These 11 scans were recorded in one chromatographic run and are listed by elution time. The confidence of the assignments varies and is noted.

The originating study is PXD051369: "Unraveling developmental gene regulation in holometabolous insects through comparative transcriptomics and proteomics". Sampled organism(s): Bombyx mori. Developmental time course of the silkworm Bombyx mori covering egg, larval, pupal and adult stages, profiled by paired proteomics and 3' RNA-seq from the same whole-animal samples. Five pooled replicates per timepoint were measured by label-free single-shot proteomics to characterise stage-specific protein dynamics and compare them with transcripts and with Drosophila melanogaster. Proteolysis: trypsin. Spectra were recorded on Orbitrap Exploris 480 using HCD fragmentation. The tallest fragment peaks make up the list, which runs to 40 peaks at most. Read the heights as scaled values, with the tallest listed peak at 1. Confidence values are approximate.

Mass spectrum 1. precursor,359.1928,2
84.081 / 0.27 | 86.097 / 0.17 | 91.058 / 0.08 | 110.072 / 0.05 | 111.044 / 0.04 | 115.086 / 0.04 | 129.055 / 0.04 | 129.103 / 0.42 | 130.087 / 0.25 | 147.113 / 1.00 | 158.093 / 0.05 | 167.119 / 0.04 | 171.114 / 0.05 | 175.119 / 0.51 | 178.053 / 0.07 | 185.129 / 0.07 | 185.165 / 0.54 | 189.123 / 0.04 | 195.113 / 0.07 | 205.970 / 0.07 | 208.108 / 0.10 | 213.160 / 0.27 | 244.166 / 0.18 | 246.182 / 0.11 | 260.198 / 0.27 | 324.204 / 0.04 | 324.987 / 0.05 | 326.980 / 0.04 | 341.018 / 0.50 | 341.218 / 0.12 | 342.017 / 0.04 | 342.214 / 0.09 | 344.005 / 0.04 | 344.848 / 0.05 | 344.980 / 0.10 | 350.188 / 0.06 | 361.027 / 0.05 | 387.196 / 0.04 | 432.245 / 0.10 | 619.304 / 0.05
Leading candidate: no confident match

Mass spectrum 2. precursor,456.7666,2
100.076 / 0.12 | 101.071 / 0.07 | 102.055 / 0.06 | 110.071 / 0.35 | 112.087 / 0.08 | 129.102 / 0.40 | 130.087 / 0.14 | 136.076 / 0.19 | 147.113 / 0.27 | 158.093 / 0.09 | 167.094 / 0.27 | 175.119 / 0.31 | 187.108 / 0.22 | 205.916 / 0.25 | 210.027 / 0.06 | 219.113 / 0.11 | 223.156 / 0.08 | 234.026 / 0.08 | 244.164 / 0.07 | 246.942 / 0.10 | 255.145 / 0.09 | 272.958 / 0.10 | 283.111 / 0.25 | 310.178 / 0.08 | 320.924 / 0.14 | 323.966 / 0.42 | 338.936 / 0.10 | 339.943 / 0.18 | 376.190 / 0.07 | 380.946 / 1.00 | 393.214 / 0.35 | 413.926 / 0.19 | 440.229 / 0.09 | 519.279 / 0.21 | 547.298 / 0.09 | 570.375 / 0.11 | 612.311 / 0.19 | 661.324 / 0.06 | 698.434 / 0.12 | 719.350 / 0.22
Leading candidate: DVQAVRPK - 0.80
Fragment annotation: 129.102 y1-H2O+, 147.113 y1+, 187.108 a2+, 130.087 y1-NH3+, 698.434 y6+, 570.375 y5+, 112.087 imm. R-NH3, 244.164 y2+, 101.071 imm. Q

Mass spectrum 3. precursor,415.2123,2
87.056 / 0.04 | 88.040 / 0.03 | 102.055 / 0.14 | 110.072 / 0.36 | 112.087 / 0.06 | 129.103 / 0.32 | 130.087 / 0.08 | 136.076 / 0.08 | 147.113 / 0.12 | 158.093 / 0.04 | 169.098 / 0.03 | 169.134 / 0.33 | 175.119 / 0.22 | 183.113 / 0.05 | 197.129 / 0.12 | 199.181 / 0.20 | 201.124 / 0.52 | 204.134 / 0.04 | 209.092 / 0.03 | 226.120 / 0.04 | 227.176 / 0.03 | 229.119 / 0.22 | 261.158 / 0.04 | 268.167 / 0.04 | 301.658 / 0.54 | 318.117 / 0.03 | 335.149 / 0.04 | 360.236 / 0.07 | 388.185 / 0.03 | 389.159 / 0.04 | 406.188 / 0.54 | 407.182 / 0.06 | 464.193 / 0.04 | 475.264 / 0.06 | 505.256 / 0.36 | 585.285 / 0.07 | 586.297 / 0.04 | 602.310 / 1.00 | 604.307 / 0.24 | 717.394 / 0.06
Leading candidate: no reliable match

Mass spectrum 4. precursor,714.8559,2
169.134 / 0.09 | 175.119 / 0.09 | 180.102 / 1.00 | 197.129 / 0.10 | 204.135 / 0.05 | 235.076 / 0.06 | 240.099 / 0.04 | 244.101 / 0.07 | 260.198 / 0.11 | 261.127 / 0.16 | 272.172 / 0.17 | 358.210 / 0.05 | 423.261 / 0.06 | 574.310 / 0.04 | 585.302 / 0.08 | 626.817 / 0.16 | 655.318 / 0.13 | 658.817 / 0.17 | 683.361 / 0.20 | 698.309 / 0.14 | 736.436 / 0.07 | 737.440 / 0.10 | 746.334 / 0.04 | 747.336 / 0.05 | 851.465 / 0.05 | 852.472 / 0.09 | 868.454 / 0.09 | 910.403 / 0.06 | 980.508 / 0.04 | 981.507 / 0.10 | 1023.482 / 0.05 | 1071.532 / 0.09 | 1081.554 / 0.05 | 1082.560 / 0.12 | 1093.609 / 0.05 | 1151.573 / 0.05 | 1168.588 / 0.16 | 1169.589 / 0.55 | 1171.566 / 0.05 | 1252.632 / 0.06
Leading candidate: no peptide assigned

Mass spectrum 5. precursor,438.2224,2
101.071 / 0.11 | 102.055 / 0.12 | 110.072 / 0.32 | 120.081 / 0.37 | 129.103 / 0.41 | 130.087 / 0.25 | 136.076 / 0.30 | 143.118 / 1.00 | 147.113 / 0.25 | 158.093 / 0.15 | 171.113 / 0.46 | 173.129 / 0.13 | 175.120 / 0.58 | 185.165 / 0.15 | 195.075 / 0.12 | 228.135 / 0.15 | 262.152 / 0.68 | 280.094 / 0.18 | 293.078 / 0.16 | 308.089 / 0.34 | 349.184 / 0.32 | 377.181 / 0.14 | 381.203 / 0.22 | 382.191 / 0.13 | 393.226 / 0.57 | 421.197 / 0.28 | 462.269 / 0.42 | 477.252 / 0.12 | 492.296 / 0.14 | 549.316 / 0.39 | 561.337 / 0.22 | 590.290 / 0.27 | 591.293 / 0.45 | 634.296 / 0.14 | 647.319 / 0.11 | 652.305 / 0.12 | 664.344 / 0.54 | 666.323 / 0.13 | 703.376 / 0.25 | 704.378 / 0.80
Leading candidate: NPDGVAFR - 0.99
Cleavages seen: 6 of 7
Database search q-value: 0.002
Order not fixed by the main ion series: A6-F7
Fragment annotation: 175.120 y1+, 393.226 y3+, 664.344 y6+, 549.316 y5+, 120.081 imm. F, 381.203 y7++, 228.135 int(GVA), 158.093 y1-NH3+, 492.296 y4+, 195.075 b2-NH3+, 647.319 y6-NH3+

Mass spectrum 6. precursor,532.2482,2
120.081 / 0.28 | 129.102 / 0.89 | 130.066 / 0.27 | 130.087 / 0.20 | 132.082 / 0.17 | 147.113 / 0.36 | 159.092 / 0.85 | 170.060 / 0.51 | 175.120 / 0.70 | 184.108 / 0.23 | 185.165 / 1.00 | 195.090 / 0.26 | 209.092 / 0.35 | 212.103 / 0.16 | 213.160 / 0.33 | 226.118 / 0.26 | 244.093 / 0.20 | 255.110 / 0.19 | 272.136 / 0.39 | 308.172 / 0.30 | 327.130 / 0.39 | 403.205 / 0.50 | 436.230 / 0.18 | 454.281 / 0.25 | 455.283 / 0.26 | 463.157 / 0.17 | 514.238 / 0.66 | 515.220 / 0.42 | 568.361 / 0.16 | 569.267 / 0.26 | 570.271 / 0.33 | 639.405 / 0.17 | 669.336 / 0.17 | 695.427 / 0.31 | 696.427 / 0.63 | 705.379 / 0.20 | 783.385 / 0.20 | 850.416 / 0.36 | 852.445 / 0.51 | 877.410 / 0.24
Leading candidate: WNENMLEK - 0.60
Fragment annotation: 129.102 y1-H2O+, 159.092 imm. W, 147.113 y1+, 877.410 y7+, 130.087 y1-NH3+

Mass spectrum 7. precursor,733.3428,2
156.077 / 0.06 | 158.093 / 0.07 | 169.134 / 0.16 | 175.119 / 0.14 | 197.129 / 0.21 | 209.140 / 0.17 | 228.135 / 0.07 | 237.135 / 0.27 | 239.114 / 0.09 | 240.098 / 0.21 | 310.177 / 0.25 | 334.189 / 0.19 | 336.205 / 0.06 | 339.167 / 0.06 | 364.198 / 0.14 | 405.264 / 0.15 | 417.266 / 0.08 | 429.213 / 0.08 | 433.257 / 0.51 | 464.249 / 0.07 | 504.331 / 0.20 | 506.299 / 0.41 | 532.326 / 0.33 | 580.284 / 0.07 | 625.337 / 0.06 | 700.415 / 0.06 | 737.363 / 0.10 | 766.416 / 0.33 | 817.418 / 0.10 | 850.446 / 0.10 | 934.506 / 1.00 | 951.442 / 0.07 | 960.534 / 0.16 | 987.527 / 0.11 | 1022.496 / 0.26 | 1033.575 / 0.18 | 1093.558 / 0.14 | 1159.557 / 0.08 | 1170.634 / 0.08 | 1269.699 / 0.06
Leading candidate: EQDPDTDLTYLR - 0.60
Fragment annotation: 240.098 b2-H2O+, 175.119 y1+, 1093.558 y9+, 158.093 y1-NH3+
Probable co-eluting peptide: VPVHVPAPYPVYK (2+, m/z 733.41): 197.129 b2+, 310.177 y2+, 433.257 b4+, 506.299 y4+, 532.326 b5+, 700.415 b7+, 766.416 y6+, 934.506 y8+, 960.534 b9+, 1033.575 y9+, 1170.634 y10+, 1269.699 y11+

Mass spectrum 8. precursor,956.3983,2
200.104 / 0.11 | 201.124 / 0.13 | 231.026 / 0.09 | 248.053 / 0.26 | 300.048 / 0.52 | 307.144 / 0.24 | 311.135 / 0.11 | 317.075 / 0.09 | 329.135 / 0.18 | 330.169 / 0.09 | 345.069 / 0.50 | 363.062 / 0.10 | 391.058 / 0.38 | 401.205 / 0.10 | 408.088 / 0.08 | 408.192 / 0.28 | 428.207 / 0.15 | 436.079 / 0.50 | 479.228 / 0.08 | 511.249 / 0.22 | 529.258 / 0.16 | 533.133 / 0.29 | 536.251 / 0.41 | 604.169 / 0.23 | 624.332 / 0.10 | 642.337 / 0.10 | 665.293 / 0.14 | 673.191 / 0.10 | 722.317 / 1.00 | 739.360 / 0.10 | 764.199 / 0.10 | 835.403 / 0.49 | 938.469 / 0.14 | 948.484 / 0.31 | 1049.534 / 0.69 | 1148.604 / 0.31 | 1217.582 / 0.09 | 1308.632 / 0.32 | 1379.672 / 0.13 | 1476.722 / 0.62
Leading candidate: no reliable match

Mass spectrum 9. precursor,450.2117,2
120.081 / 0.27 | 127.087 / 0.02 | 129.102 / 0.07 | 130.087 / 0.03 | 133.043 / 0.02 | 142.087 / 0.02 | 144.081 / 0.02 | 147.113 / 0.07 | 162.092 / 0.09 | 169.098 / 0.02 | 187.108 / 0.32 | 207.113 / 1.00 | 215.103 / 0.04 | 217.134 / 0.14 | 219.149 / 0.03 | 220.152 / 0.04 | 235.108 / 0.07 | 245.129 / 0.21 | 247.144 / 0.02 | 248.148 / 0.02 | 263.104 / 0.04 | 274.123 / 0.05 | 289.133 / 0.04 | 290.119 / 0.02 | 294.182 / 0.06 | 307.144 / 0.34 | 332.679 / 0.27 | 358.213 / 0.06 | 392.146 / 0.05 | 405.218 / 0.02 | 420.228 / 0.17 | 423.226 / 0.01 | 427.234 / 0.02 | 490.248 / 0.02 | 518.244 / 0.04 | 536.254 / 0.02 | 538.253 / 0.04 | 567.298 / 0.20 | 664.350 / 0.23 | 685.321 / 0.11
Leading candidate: DVFDEFK - 0.90
Cleavages seen: 5 of 6
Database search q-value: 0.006
Order not fixed by the main ion series: D1-V2
Fragment annotation: 187.108 a2+, 120.081 imm. F, 685.321 y5+, 147.113 y1+, 129.102 y1-H2O+, 294.182 y2+, 392.146 int(FDE), 538.253 y4+, 215.103 b2+, 130.087 y1-NH3+, 405.218 y3-H2O+, 423.226 y3+

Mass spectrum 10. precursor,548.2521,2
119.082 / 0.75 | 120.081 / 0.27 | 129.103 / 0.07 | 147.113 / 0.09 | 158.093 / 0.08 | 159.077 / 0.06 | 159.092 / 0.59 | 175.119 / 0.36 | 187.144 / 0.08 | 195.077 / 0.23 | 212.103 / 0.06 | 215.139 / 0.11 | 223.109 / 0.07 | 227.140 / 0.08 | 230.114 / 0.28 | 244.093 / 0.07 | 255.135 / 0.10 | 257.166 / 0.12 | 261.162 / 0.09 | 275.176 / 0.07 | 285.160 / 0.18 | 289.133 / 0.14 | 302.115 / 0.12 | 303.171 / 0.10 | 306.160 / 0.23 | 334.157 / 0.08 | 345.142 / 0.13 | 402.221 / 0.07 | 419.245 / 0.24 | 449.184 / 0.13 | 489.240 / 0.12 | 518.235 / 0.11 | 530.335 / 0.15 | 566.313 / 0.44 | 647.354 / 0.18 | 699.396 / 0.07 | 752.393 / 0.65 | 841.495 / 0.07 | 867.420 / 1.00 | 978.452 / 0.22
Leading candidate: no reliable match

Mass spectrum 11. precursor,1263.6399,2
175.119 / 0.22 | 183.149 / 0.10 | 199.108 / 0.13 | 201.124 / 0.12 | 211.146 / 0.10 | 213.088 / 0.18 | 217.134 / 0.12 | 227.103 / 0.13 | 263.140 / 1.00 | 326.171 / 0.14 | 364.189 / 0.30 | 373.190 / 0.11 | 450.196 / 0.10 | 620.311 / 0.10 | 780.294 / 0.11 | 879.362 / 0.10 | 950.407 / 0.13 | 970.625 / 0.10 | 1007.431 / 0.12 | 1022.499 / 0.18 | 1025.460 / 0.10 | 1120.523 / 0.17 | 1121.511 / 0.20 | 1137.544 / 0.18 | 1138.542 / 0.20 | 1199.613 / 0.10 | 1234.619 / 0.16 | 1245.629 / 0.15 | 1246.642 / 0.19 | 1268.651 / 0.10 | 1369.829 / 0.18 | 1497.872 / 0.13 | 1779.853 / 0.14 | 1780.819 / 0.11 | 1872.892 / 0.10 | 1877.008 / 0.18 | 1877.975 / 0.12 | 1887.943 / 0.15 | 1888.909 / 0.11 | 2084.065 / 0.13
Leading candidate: unassigned